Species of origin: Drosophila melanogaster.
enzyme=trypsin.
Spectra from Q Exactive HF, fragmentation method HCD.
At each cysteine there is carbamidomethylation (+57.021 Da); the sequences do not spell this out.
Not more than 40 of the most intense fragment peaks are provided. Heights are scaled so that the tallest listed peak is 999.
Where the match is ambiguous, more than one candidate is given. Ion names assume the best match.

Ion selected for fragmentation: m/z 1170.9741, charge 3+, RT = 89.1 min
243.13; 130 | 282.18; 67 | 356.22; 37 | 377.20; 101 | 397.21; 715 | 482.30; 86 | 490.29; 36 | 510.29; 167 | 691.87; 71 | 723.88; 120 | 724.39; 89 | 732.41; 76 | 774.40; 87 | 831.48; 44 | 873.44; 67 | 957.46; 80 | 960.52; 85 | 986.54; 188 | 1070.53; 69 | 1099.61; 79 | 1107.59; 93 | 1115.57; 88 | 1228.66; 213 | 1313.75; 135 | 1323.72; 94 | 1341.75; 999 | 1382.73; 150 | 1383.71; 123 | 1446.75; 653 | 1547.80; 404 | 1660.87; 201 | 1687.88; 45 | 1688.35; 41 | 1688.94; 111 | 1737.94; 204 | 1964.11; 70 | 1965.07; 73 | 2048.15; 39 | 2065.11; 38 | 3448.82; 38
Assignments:
1341.75  b11
397.21  int PLAD
1446.75  y12
1547.80  y13
1228.66  b10
1737.94  b15
1660.87  y14
986.54  b8
510.29  int PLADI
1313.75  a11
243.13  b2
723.88  y12^2
377.20  y3
1323.72  b11-H2O
1107.59  y9
1115.57  b9
774.40  y13^2
960.52  y8
732.41  y6
1964.11  b17
282.18  int PLA
831.48  y7
2048.15  b18-NH3
356.22  b3
490.29  y4
Candidates:
1. ELLPVYRDEIIPLADIITPNQFEVELLTEK (firm)
PTMs: none | Elemental formula: C162H260N36O50 | Calculated mass: 3509.8909 Da | Share of listed intensity explained: 81% | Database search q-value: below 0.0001 | Neutral mass: 3509.900 Da | Stretches of unproven order: E1-L2, P4-D8, P12-D15, P19-Q21, E25-L26, T28-K30